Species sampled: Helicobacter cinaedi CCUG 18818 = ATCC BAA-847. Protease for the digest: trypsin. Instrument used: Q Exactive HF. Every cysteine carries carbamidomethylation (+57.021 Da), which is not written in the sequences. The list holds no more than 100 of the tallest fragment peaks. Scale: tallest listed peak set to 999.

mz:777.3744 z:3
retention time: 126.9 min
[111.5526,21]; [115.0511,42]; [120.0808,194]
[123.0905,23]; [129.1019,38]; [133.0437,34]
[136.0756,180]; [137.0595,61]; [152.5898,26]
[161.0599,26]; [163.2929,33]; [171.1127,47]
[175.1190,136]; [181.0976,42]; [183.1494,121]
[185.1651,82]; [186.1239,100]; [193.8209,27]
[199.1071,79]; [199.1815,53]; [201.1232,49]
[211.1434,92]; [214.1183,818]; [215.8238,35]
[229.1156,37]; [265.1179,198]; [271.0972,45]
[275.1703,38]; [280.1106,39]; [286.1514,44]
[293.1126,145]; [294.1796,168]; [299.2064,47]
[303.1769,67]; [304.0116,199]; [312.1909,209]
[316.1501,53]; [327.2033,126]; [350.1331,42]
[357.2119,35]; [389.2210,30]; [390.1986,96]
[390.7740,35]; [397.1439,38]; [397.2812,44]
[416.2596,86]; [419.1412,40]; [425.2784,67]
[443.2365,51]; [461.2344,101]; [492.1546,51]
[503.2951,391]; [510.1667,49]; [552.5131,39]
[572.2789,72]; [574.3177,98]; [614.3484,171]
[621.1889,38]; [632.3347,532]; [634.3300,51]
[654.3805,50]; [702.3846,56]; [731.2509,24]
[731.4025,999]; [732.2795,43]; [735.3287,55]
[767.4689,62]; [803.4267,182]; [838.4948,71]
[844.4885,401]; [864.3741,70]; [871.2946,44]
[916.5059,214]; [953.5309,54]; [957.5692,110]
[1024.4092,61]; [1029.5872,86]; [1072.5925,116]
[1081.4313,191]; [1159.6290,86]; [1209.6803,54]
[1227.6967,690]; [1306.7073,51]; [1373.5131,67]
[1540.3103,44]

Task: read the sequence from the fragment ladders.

The precursor m/z of 777.3744 at charge 3+ translates to a neutral mass of 2329.101 Da.

y ladder, read from the C-terminal end, beginning with water plus a proton (19.018):
y1 175.1190: +156.1012 = R
y2 303.1769: +128.0579 = Q
y3 416.2596: +113.0827 = L/I
y4 503.2951: +87.0355 = S
y5 632.3347: +129.0396 = E
y6 731.4025: +99.0678 = V
y7 844.4885: +113.0860 = L/I
y8 957.5692: +113.0807 = L/I
y9 1072.5925: +115.0233 = D
y10 1159.6290: +87.0365 = S
y11 1306.7073: +147.0783 = F
From the final y ion to the whole peptide (MH+): 1023.40 = a stretch of undetermined residues

Beginning at a proton (1.007), read the b ions from the N-terminus:
b2 293.1126: +292.1053 = perhaps E + Y (order unknown)
b(n) 735.3287: +442.2161 = a stretch of undetermined residues
b(n) 864.3741: +129.0454 = E
b(n) 1024.4092: +160.0351 = C(+57.02)

These singly charged ions give only part of the sequence: (292.1053 Da)(442.2161 Da)ECFSDLLVESLQR. L = Leu or Ile.

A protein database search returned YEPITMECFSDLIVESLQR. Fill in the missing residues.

292.1053: YE, 292.106 by calculation
442.2161: PITM, 442.225 by calculation
Total: 2329.097 Da calculated, 2329.101 Da from the precursor.

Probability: 0.99
Fragment assignments: y6 (731.4025); y5 (632.3347); y7 (844.4885); y4 (503.2951); int. PIT (312.1909); a2 (265.1179); imm F (120.0808); imm Y (136.0756); int. PIT-H2O (294.1796); b2 (293.1126); y1 (175.1190); int. PI-CO (183.1494); y9 (1072.5925); y8 (957.5692); int. PI (211.1434); y3 (416.2596); y10 (1159.6290); b7 (864.3741); y2 (303.1769); b8 (1024.4092); b6 (735.3287); int. SDL (316.1501); y11 (1306.7073); int. SL (201.1232); int. CFSD (510.1667); y2-NH3 (286.1514); int. FSD (350.1331); int. DL (229.1156); imm C(cam) (133.0437)